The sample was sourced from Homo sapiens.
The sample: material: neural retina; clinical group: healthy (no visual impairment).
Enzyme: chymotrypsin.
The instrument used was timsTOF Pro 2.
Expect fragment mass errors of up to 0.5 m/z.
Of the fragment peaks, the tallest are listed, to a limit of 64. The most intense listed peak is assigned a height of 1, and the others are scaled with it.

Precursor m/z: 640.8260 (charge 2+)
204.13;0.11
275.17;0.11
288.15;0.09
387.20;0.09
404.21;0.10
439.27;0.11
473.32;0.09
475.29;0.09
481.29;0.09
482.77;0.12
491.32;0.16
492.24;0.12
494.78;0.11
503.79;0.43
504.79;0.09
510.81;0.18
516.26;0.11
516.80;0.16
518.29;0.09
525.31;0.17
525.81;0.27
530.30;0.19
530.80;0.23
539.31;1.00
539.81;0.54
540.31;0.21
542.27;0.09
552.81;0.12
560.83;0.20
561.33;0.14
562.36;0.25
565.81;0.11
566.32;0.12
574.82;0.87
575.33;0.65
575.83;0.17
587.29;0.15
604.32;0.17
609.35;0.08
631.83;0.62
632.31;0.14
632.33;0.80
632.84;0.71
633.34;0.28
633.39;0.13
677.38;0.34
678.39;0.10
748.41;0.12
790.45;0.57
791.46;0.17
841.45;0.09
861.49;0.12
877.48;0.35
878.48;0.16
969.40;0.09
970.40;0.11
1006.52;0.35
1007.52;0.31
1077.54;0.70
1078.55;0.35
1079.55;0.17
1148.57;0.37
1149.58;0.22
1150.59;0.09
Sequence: KSKFADLSEAAN
Reliability: 99%
Molecular formula: C55H89N15O20
Explained intensity: 49%
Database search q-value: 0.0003
Source protein: Vimentin (VIM, P08670)
Stretches of unproven order: K1-F4, L7-S8
What each peak is:
204.13;0.11 [y(2)]
275.17;0.11 [y(3)]
288.15;0.09 [?]
387.20;0.09 [y(4)-NH3]
404.21;0.10 [y(4)]
439.27;0.11 [?]
473.32;0.09 [b(4)-H2O]
475.29;0.09 [?]
481.29;0.09 [?]
482.77;0.12 [?]
491.32;0.16 [b(4)]
492.24;0.12 [?]
494.78;0.11 [?]
503.79;0.43 [b(9) 2+]
504.79;0.09 [?]
510.81;0.18 [?]
516.26;0.11 [?]
516.80;0.16 [?]
518.29;0.09 [?]
525.31;0.17 [?]
525.81;0.27 [?]
530.30;0.19 [?]
530.80;0.23 [?]
539.31;1.00 [b(10) 2+]
539.81;0.54 [?]
540.31;0.21 [?]
542.27;0.09 [?]
552.81;0.12 [?]
560.83;0.20 [?]
561.33;0.14 [?]
562.36;0.25 [b(5)]
565.81;0.11 [?]
566.32;0.12 [?]
574.82;0.87 [b(11) 2+]
575.33;0.65 [?]
575.83;0.17 [?]
587.29;0.15 [y(6)-NH3]
604.32;0.17 [y(6)]
609.35;0.08 [?]
631.83;0.62 [parent-H2O 2+]
632.31;0.14 [?]
632.33;0.80 [?]
632.84;0.71 [?]
633.34;0.28 [?]
633.39;0.13 [?]
677.38;0.34 [b(6)]
678.39;0.10 [b(6) isotope]
748.41;0.12 [?]
790.45;0.57 [y(8) or b(7)]
791.46;0.17 [?]
841.45;0.09 [?]
861.49;0.12 [?]
877.48;0.35 [b(8)]
878.48;0.16 [b(8) isotope]
969.40;0.09 [?]
970.40;0.11 [?]
1006.52;0.35 [b(9)]
1007.52;0.31 [?]
1077.54;0.70 [b(10)]
1078.55;0.35 [b(10) isotope]
1079.55;0.17 [?]
1148.57;0.37 [b(11)]
1149.58;0.22 [b(11) isotope]
1150.59;0.09 [?]